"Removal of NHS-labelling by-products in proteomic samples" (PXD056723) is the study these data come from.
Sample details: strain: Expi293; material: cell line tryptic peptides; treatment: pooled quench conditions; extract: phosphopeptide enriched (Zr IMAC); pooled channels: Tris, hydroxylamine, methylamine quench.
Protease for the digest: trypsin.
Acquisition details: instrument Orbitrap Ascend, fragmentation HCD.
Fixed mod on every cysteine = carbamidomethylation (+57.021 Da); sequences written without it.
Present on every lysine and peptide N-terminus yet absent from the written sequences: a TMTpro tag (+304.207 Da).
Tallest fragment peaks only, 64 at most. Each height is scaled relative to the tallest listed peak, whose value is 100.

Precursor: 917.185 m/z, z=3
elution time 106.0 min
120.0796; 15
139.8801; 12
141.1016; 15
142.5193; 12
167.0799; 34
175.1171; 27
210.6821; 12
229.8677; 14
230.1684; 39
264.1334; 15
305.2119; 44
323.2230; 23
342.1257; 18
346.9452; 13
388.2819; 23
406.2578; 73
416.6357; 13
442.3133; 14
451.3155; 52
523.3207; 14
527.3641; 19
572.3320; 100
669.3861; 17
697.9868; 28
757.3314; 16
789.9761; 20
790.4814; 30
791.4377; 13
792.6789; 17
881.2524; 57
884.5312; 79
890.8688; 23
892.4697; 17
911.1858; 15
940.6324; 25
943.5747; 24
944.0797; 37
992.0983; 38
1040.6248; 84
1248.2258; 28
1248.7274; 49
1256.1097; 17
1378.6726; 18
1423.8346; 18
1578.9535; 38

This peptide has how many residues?
17 amino acid residues.

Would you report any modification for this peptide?
Yes, the peptide carries phosphorylation on S3.

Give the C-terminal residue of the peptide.
That is lysine (K).

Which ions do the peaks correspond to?
y1 +K at 451.3155, y2++ +K at 442.3133, y3 +G at 940.6324, y4++ +L at 527.3641, y9 at 1578.9535, y9++ at 789.9761, y12++ +PPI at 943.5747, y13++ +P at 992.0983, y14++ +P at 1040.6248, b1 +T at 406.2578, b3-H3PO4 at 572.3320, b4-H3PO4 at 669.3861, p-H3PO4+++ at 884.5312, p-H2O+++ at 911.1858, int(PED) at 342.1257, cleaved tag at 305.2119, y9++ iso1 at 790.4814, y12++ iso1 at 944.0797

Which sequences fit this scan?
TPS[Phospho]PPPPIPEDIALGKK
Probability: 99%
Alternative assignments: n/a

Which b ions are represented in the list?
b1.

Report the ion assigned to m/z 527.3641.
The ion y4++ accounts for m/z 527.3641: the last 4 residues (LGKK), charge 2+.